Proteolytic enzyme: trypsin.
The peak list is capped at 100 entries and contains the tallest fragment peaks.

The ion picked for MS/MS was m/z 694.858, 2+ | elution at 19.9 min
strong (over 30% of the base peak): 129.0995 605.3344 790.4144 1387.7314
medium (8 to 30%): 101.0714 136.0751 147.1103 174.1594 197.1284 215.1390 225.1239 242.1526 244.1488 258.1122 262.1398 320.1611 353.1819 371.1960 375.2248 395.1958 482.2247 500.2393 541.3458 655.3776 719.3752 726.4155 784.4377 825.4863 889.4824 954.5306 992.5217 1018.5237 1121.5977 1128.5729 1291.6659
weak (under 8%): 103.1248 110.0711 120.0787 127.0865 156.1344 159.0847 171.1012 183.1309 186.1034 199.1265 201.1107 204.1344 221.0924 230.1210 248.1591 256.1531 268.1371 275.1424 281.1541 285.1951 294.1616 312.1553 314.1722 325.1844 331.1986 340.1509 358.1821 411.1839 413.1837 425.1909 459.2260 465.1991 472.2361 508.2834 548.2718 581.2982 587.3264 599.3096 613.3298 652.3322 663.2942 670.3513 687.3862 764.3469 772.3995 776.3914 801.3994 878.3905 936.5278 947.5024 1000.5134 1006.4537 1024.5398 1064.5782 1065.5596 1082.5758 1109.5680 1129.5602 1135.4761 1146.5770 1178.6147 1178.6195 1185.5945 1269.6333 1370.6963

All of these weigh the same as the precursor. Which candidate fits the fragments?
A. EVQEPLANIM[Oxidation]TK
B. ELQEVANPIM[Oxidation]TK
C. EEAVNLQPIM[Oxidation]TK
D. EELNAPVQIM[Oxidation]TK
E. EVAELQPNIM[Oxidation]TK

Option: B; peptide: ELQEVANPIM[Oxidation]TK.

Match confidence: 0.99
Fragment assignments: 605.3344 [y5]; 790.4144 [y7]; 719.3752 [y6]; 101.0714 [Imm-Q]; 353.1819 [b3-H2O]; 889.4824 [y8]; 1018.5237 [y9]; 726.4155 [y7-CH4SO]; 215.1390 [a2]; 482.2247 [b4-H2O]; 395.1958 [y3]; 147.1103 [y1]; 1128.5729 [y10-H2O]; 954.5306 [y9-CH4SO]; 825.4863 [y8-CH4SO]; 225.1239 [b2-H2O]; 655.3776 [y6-CH4SO]; 500.2393 [b4]; 371.1960 [b3]; 670.3513 [b6]; 358.1821 [PIM[Oxidation] internal]; 1146.5770 [y10]; 1129.5602 [y10-NH3]; 248.1591 [y2]; 1000.5134 [y9-H2O]; 331.1986 [y3-CH4SO]; 581.2982 [b5-H2O]; 587.3264 [y5-H2O]; 1178.6147 [b11-CH4SO]; 508.2834 [y4]; 599.3096 [b5]; 652.3322 [b6-H2O]; 772.3995 [y7-H2O]; 459.2260 [PIM[Oxidation]T internal]